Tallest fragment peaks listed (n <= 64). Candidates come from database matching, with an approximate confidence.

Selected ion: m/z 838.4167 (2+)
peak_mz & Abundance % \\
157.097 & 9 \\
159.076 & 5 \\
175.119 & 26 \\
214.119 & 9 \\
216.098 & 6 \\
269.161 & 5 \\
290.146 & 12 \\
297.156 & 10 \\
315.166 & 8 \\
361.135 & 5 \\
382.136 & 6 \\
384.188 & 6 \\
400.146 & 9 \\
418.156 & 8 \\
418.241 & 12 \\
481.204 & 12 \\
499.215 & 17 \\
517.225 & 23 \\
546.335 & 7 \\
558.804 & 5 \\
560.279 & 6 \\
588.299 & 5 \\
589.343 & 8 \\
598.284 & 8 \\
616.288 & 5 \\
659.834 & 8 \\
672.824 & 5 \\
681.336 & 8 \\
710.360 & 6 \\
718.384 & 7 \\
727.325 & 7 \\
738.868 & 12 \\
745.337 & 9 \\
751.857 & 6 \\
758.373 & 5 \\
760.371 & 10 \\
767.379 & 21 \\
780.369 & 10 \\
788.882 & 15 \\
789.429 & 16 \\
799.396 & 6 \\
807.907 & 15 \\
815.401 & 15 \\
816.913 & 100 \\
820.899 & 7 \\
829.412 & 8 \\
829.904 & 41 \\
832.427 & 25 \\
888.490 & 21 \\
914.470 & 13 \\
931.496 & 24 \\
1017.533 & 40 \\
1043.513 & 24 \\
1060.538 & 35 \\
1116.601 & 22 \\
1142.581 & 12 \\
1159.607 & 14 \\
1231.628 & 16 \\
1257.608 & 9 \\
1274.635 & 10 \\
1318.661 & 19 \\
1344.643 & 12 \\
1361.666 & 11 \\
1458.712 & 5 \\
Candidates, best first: {"VGGTSDVEVNEK[Carbamyl]KDR": 0.85, "none of these": 0.15}
PTMs: carbamylation on K12
Formula: C67H114N22O28
Calculated monoisotopic mass: 1674.8173 Da
Error: +0.9 ppm
Explained intensity: 57%
Cleavages seen: 14 of 14
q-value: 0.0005
Protein match: 60 kDa heat shock protein, mitochondrial (HSPD1, P10809)
Location: 406-420
Protein's organism: Homo sapiens
Neutral mass: 1674.819 Da
Order not shown by the fragments: none
Peak labels: 175.119: y1; 290.146: y2; 418.241: y3; 589.343: y4; 718.384: y5; 832.427: y6; 931.496: y7; 1060.538: y8; 1159.607: y9; 1274.635: y10; 1361.666: y11; 681.336: y11(2+); 760.371: y13(2+); 788.882: y14(2+); 157.097: b2; 214.119: b3; 315.166: b4; 517.225: b6; 616.288: b7; 745.337: b8; 815.401: y6-NH3; 914.470: y7-NH3; 1043.513: y8-NH3; 1142.581: y9-NH3; 1257.608: y10-NH3; 1344.643: y11-NH3; 672.824: y11-NH3(2+); 751.857: y13-NH3(2+); 780.369: y14-NH3(2+); 297.156: b4-H2O; 384.188: b5-H2O; 499.215: b6-H2O; 598.284: b7-H2O; 727.325: b8-H2O; 588.299: a7; 829.412: prec-H2O(2+); 829.904: prec-NH3(2+); 159.076: internal GT; 216.098: internal GGT; 361.135: internal GTSD

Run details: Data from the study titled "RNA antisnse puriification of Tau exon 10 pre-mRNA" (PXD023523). Sample species: Homo sapiens. Experimental condition: strain: SH-SY5Y; material: cells; genotype: stably expressing Tau minigene; treatment: GAPDH mRNA probe pull-down (control); extract: RNA antisense purification after UV crosslinking. Enzyme used for proteolysis: trypsin. Measured on Q Exactive HF (HCD).